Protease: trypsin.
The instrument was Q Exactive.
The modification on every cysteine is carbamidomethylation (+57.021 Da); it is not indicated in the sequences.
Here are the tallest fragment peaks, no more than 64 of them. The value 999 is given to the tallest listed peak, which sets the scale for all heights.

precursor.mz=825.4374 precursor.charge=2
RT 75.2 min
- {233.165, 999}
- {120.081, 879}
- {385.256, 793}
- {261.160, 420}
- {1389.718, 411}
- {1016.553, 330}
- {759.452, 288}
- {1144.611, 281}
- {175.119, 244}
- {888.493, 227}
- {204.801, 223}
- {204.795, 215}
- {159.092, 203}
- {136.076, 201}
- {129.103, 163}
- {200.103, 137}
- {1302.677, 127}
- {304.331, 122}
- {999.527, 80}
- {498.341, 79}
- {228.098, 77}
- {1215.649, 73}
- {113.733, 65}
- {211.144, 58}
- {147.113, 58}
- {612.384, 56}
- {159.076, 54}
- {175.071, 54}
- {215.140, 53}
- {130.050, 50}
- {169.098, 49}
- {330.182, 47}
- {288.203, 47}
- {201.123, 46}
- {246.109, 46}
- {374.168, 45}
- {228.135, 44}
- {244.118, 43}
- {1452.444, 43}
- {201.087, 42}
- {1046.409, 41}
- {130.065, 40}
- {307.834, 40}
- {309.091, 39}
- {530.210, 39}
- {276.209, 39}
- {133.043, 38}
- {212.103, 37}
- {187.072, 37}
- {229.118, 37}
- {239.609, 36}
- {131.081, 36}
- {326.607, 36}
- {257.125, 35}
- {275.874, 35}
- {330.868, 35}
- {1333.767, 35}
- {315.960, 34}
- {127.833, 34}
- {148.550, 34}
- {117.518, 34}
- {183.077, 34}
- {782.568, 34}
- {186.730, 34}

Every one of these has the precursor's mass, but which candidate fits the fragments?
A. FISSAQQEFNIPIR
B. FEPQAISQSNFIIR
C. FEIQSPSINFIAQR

FISSAQQEFNIPIR, choice A. Compare the matched b and y ions: 13 for A, 3 for B and 1 for C.

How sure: firm, 99%
Marked peaks: {"y(1)": 175.119, "y(2)": 288.203, "y(3)": 385.256, "y(4)": 498.341, "y(5)": 612.384, "y(6)": 759.452, "y(7)": 888.493, "y(8)": 1016.553, "y(9)": 1144.611, "y(10)": 1215.649, "y(11)": 1302.677, "y(12)": 1389.718, "b(2)": 261.160, "y(8)-NH3": 999.527, "b(3)-H2O": 330.182, "a(2)": 233.165, "internal SA-CO": 131.081, "internal SA": 159.076, "internal SS": 175.071, "internal AQ": 200.103, "internal IS": 201.123, "internal IP": 211.144, "internal SSA-H2O": 228.098, "internal NI": 228.135, "internal SSA": 246.109, "internal QQ": 257.125, "internal SSAQ": 374.168, "imm(F)": 120.081}